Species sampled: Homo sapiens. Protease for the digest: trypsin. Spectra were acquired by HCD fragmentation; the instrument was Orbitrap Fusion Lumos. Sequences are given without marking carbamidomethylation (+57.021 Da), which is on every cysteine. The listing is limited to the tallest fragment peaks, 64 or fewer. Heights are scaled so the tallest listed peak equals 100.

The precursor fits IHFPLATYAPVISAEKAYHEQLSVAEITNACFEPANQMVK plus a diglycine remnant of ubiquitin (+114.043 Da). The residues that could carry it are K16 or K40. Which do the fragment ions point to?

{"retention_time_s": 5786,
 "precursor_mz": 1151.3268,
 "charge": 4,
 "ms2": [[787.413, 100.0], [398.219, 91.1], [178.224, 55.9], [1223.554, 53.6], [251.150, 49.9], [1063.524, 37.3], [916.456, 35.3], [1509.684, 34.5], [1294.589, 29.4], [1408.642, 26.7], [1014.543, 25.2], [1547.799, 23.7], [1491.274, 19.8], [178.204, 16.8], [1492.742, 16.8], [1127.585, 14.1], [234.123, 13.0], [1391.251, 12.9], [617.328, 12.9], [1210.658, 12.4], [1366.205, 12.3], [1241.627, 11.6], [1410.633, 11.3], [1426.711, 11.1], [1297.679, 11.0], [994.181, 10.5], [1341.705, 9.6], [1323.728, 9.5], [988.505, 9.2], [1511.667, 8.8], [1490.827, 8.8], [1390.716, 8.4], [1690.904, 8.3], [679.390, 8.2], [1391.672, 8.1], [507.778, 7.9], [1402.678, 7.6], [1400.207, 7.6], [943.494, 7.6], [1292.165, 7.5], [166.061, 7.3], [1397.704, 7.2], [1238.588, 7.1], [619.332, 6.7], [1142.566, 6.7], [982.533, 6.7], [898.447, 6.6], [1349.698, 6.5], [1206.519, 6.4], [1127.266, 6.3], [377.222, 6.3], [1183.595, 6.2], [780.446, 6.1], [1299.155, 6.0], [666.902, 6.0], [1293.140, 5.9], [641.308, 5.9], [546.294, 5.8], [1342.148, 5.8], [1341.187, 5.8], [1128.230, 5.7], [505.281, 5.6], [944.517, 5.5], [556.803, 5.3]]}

The site is K16, and the peptide is written IHFPLATYAPVISAEK(+114.04)AYHEQLSVAEITNACFEPANQMVK. A modification at K16 accounts for y7 at 787.413, y9 at 1063.524 and y10 at 1223.554, whereas one at K40 does not.

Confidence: firm
Labelled peaks: [(251.150, "b2"), (377.222, "y3"), (398.219, "b3"), (505.281, "y4"), (507.778, "b9++"), (546.294, "int. PLATY"), (617.328, "int. PLATYA"), (619.332, "y5"), (641.308, "int. PANQMV"), (679.390, "b6"), (780.446, "b7"), (787.413, "y7"), (898.447, "y8-H2O"), (916.456, "y8"), (943.494, "b8"), (994.181, "b26+++"), (1014.543, "b9"), (1063.524, "y9"), (1127.266, "b30+++"), (1206.519, "y10-NH3"), (1210.658, "b11"), (1223.554, "y10"), (1294.589, "y11"), (1297.679, "b22++"), (1323.728, "b12"), (1341.187, "b23++"), (1390.716, "b24++"), (1408.642, "y12"), (1509.684, "y13")]